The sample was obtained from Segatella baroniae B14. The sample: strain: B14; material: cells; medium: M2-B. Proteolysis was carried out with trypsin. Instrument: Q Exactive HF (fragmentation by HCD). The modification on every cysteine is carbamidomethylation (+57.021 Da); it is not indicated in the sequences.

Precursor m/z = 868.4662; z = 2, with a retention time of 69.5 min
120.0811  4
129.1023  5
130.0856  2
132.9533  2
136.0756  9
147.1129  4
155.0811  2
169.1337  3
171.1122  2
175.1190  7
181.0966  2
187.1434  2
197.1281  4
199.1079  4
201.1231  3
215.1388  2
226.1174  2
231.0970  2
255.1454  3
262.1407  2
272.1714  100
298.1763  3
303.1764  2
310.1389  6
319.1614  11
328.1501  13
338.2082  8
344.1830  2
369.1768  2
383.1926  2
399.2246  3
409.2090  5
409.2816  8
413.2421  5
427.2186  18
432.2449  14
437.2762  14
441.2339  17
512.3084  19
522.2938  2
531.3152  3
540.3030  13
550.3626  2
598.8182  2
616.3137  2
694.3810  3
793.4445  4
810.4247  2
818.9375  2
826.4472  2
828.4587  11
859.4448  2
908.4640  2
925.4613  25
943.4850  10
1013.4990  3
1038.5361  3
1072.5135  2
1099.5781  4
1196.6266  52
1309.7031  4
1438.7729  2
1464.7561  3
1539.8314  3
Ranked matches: {"VPTELPGVDTNILDPR": "high, 99%"}
Calculated mass: 1734.9152 Da | Error: +1.5 ppm | Share of listed intensity explained: 70%
Assignments:
120.0811  4 = n/a
129.1023  5 = n/a
130.0856  2 = n/a
132.9533  2 = n/a
136.0756  9 = n/a
147.1129  4 = n/a
155.0811  2 = PG internal
169.1337  3 = a2+
171.1122  2 = PT-CO internal
175.1190  7 = y1+
181.0966  2 = PT-H2O internal
187.1434  2 = n/a
197.1281  4 = b2+
199.1079  4 = PT internal
201.1231  3 = n/a
215.1388  2 = n/a
226.1174  2 = n/a
231.0970  2 = TE internal
255.1454  3 = y2-NH3+
262.1407  2 = n/a
272.1714  100 = y2+
298.1763  3 = b3+
303.1764  2 = n/a
310.1389  6 = PTE-H2O internal
319.1614  11 = n/a
328.1501  13 = PTE internal
338.2082  8 = n/a
344.1830  2 = TEL internal
369.1768  2 = PGVD internal
383.1926  2 = n/a
399.2246  3 = a4+
409.2090  5 = b4-H2O+
409.2816  8 = n/a
413.2421  5 = n/a
427.2186  18 = b4+
432.2449  14 = n/a
437.2762  14 = n/a
441.2339  17 = PTEL internal
512.3084  19 = a5+
522.2938  2 = b5-H2O+
531.3152  3 = n/a
540.3030  13 = b5+
550.3626  2 = n/a
598.8182  2 = y11++
616.3137  2 = n/a
694.3810  3 = b7+
793.4445  4 = b8+
810.4247  2 = y15-NH3++
818.9375  2 = y15++
826.4472  2 = n/a
828.4587  11 = y7+
859.4448  2 = n/a
908.4640  2 = b9+
925.4613  25 = n/a
943.4850  10 = y8+
1013.4990  3 = n/a
1038.5361  3 = n/a
1072.5135  2 = n/a
1099.5781  4 = y10+
1196.6266  52 = y11+
1309.7031  4 = y12+
1438.7729  2 = n/a
1464.7561  3 = b14+
1539.8314  3 = n/a